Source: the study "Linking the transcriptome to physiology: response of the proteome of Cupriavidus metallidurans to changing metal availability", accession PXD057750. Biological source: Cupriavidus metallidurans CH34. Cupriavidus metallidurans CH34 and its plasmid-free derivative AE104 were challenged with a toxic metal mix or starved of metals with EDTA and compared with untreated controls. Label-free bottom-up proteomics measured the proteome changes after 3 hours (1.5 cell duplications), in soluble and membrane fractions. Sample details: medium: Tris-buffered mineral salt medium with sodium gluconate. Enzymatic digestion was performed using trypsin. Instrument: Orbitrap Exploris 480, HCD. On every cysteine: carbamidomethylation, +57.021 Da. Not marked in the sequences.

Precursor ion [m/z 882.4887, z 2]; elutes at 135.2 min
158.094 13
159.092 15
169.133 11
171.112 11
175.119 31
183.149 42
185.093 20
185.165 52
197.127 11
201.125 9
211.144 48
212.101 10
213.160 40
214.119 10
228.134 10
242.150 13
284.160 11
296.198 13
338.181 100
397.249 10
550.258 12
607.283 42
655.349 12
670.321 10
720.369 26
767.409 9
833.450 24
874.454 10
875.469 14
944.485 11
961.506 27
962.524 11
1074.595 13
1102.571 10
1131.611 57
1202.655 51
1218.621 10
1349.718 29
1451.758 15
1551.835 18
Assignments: {"y1 +R": 175.119, "y2 +Y": 338.181, "y4 +PD": 550.258, "y5 +G": 607.283, "y6 +L": 720.369, "y7 +L": 833.450, "y8 +Q": 961.506, "y9 +L": 1074.595, "y10 +G": 1131.611, "y11 +A": 1202.655, "y12 +F": 1349.718, "y14 +TT": 1551.835, "b2 +LV": 213.160, "y1-NH3": 158.094, "y8-NH3": 944.485, "y14-H2O++": 767.409, "b3-H2O": 296.198, "b4-H2O": 397.249, "a2": 185.165, "internal GL": 171.112, "internal VT": 201.125, "internal LQ": 242.150}
Candidate peptides:
1. LVTTFAGLQLLGPDYR (near certain)
Monoisotopic mass: 1762.9618 Da
Mass error: +0.6 ppm
Explained intensity: 69%
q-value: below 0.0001
Protein: D-Alanyl-D-alanine carboxypeptidase, S13 family (dacB, Q1LR32)
Residues: 112-127
Species: Cupriavidus metallidurans